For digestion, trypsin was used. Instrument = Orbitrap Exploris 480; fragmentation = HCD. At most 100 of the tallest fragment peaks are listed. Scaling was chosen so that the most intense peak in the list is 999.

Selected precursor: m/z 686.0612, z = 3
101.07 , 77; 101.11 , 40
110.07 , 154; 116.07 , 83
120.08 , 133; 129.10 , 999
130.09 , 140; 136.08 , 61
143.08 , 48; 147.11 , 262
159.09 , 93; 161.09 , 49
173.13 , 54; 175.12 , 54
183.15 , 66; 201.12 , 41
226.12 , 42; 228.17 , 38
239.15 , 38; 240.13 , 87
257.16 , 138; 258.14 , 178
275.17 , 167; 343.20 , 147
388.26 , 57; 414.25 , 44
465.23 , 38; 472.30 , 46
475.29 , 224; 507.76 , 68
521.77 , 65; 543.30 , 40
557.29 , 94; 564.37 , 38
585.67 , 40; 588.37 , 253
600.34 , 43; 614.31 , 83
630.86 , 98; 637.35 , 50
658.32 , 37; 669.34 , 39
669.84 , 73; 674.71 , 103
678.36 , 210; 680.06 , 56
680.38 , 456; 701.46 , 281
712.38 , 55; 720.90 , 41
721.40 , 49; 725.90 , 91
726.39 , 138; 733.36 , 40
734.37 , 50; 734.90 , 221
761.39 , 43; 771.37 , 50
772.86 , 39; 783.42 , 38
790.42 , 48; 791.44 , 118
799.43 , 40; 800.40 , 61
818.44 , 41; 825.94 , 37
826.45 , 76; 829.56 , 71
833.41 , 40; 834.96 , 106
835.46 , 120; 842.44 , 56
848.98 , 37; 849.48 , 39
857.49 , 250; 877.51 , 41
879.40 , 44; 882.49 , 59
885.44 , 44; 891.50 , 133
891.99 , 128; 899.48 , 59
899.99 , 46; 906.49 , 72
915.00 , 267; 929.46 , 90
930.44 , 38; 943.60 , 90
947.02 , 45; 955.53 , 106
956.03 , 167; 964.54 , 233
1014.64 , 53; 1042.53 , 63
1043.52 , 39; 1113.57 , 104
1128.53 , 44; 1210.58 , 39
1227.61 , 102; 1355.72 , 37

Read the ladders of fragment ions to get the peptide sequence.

The precursor at m/z 686.0612, charge 3+, has a neutral mass of 2055.162 Da.

y ladder (C-terminus first), start = water + proton (19.018):
y1 147.11: +128.09 = K
y2 275.17: +128.06 = Q
y3 388.26: +113.09 = L/I
y4 475.29: +87.03 = S
y5 588.37: +113.08 = L/I
y6 701.46: +113.09 = L/I
y7 829.56: +128.10 = K
y8 943.60: +114.04 = N
y9 1014.64: +71.04 = A
Taking the last y ion from MH+ leaves 1041.53 = a gap, left open

Reading from the N-terminal end, the b series starts at a proton (1.007):
b2 228.17: +227.16 = a gap consistent with K + V
b3 343.20: +115.03 = D
b? 800.40: +457.20 = a gap, left open
b? 929.46: +129.06 = E
b? 1042.53: +113.07 = L/I
b? 1113.57: +71.04 = A
b? 1227.61: +114.04 = N
b? 1355.72: +128.11 = K

Partial sequence: [227.16]D[457.20]ELANKLLSLQK. L is written for L/I.

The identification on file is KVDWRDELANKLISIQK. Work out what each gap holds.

The gap of 227.16 is KV, calculated 227.163.
The gap of 457.20 is WRD, calculated 457.207.
Calculated mass 2055.148 Da; observed 2055.162 Da.

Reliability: secure, 99%
Fragment matches: 147.11 = y1, 275.17 = y2, 388.26 = y3, 475.29 = y4, 588.37 = y5, 701.46 = y6, 829.56 = y7, 943.60 = y8, 472.30 = y8++, 1014.64 = y9, 564.37 = y10++, 857.49 = y14++, 915.00 = y15++, 964.54 = y16++, 228.17 = b2, 343.20 = b3, 800.40 = b6, 929.46 = b7, 465.23 = b7++, 1042.53 = b8, 521.77 = b8++, 1113.57 = b9, 557.29 = b9++, 1227.61 = b10, 614.31 = b10++, 1355.72 = b11, 678.36 = b11++, 734.90 = b12++, 791.44 = b13++, 834.96 = b14++, 891.50 = b15++, 955.53 = b16++, 129.10 = y1-H2O, 130.09 = y1-NH3, 257.16 = y2-H2O, 258.14 = y2-NH3, 848.98 = y14-NH3++, 906.49 = y15-NH3++, 956.03 = y16-NH3++, 1210.58 = b10-NH3, 669.84 = b11-NH3++, 725.90 = b12-H2O++, 726.39 = b12-NH3++, 825.94 = b14-H2O++, 826.45 = b14-NH3++, 882.49 = b15-H2O++, 947.02 = b16-NH3++, 101.11 = a1, 680.06 = precursor-H2O+++, 680.38 = precursor-NH3+++, 173.13 = internal IS-CO, 201.12 = internal IS, 101.07 = immonium Q, 159.09 = immonium W, 835.46 = b14++ 13C